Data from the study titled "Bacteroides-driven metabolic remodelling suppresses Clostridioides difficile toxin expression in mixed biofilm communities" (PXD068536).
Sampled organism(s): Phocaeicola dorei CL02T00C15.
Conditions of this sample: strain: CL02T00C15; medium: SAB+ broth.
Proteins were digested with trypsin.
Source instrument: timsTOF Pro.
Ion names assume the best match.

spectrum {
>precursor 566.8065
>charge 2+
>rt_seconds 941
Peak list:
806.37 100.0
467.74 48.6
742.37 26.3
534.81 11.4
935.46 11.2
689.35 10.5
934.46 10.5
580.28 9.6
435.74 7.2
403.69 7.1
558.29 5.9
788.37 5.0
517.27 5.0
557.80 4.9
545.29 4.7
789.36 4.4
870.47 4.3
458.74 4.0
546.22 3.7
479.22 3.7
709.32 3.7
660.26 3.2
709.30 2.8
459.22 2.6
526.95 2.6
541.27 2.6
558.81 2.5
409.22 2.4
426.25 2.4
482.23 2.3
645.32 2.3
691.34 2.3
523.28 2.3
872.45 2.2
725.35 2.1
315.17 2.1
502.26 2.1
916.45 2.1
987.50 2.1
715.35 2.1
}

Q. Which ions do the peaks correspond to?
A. {"y(4)+": 479.22, "y(5)+": 580.28, "y(6)+": 709.32, "y(7)+": 806.37, "y(7)++": 403.69, "y(8)+": 934.46, "y(8)++": 467.74, "y(9)++": 517.27, "b(8)+": 872.45, "y(6)-CH4SO+": 645.32, "y(7)-CH4SO+": 742.37, "y(7)-H2O+": 788.37, "y(7)-NH3+": 789.36, "y(8)-CH4SO+": 870.47, "y(8)-H2O+": 916.45, "y(8)-CH4SO++": 435.74, "y(8)-H2O++": 458.74, "y(8)-NH3++": 459.22, "precursor-CH4SO++": 534.81, "precursor-H2O++": 557.80, "precursor-NH3++": 558.29, "PETAM[Oxidation] internal": 546.22, "PETAM[Oxidation]N internal": 660.26, "y(8)+ isotope": 935.46}

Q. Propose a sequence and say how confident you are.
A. {"VVKPETAM[Oxidation]NK": 0.99}

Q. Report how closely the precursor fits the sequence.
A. Calculated m/z 566.8052 implies an error of +2.3 ppm.